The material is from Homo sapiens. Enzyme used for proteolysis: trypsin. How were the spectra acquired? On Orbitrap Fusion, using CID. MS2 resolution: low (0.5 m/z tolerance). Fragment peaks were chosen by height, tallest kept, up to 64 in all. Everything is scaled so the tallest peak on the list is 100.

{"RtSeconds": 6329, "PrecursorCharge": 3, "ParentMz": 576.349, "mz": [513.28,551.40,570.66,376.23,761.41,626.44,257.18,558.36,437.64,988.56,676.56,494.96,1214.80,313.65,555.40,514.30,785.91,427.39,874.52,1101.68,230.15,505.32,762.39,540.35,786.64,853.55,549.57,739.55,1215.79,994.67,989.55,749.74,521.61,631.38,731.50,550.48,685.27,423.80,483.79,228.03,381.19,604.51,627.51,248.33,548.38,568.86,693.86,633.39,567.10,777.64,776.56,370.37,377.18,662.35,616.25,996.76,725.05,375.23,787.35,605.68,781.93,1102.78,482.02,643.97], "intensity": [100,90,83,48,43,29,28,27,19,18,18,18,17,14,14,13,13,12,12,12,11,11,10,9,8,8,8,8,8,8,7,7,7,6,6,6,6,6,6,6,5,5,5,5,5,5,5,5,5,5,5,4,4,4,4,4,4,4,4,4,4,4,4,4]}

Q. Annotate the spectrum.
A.
257.18: y2^2+
313.65: y3^2+
370.37: y4^2+
376.23: y1
377.18: y1 M+1
381.19: b5^2+
427.39: y5^2+
437.64: b6^2+
483.79: y6^2+
494.96: b7^2+
505.32: b2
513.28: y2
514.30: y2 M+1
551.40: b8^2+
558.36: b3-H2O
570.66: parent-H2O^3+
616.25: b4-NH3
626.44: y3
627.51: y3 M+1
633.39: b4
676.56: b10^2+
739.55: y4
761.41: b5
762.39: b5 M+1
853.55: y5
874.52: b6
988.56: b7
989.55: b7 M+1
1101.68: b8
1102.78: b8 M+1
1214.80: b9
1215.79: b9 M+1

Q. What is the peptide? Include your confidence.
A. (tmt)-QFAGQINLLHK(tmt) (secure, 99%)

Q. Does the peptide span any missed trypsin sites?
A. Missed sites: 0.

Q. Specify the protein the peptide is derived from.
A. StAR-related lipid transfer protein 8 (STARD8, Q92502), residues 517 to 527.